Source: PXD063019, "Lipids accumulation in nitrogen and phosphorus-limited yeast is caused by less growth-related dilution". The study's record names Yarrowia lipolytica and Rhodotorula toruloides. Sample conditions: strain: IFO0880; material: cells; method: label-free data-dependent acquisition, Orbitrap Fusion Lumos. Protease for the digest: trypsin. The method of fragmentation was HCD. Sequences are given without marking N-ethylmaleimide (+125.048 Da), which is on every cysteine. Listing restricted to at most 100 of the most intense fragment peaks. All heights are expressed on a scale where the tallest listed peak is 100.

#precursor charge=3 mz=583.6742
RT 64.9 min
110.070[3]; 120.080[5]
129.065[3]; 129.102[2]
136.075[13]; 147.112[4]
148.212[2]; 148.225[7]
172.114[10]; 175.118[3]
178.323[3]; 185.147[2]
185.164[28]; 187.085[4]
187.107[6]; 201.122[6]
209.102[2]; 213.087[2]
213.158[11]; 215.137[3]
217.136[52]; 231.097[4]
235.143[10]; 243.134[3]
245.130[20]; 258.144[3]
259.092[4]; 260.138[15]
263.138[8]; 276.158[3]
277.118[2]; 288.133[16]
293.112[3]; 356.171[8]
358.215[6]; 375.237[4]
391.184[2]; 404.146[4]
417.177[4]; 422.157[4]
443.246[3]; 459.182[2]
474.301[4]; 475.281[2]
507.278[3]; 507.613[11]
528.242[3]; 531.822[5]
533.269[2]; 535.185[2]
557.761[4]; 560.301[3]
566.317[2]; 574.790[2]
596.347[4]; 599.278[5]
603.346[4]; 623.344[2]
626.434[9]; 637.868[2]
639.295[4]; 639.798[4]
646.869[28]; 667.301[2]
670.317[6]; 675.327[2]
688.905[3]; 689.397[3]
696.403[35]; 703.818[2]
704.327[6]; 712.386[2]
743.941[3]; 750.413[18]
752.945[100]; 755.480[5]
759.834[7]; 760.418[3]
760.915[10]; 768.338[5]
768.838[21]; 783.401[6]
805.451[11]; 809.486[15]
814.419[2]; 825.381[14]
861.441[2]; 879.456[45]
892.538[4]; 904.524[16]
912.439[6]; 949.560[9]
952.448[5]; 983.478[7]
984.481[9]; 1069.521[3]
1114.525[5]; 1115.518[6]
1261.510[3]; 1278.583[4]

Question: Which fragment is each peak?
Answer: 752.945 (y13(2+)), 217.136 (a2), 696.403 (y12(2+)), 646.869 (y11(2+)), 245.130 (b2), 809.486 (y14(2+)), 949.560 (y8), 626.434 (y5), 358.215 (b3), 755.480 (y6), 531.822 (y9(2+)), 596.347 (y10(2+)), 147.112 (y1), 892.538 (y7), 743.941 (y13-H2O(2+)), 443.246 (int LVTE), 110.070 (imm H), 129.102 (y1-H2O), 637.868 (y11-H2O(2+)), 475.281 (y8(2+))

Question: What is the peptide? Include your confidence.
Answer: {"MILVTELGHEPLLRK": "firm, 99%"}

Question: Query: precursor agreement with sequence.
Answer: Theoretical m/z 583.6746; mass error -0.6 ppm.

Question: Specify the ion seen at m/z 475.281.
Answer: The ion y8(2+) gives the peak at m/z 475.281; it corresponds to the last 8 residues (GHEPLLRK), charge 2+.